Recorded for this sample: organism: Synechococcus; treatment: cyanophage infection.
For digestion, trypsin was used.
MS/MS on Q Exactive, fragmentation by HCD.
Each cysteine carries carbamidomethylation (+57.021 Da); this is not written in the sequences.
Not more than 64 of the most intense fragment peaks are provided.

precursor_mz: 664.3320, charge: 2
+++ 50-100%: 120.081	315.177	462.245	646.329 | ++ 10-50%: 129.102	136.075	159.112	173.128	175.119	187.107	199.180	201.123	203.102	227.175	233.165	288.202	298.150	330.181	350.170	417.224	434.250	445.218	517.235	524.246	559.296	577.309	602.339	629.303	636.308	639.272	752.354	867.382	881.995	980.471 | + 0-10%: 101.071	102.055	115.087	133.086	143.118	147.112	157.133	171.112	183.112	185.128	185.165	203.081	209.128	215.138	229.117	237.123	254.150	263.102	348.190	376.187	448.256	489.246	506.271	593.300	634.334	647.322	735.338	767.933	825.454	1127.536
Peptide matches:
1. LSFIDIDSFDR, 99%
Molecular formula: C60H90N14O20 | Error: +2.9 ppm | Share of listed intensity explained: 22% | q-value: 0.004 | Observed mass: 1326.649 Da | Order taken from the database: L1-S2, S8-D10
Assignments: 120.081 -> imm(F), 173.128 -> a2+, 175.119 -> y1+, 183.112 -> b2-H2O+, 201.123 -> b2+, 330.181 -> b3-H2O+, 348.190 -> b3+, 376.187 -> int. FID, 524.246 -> y4+, 639.272 -> y5+, 752.354 -> y6+, 867.382 -> y7+, 980.471 -> y8+, 1127.536 -> y9+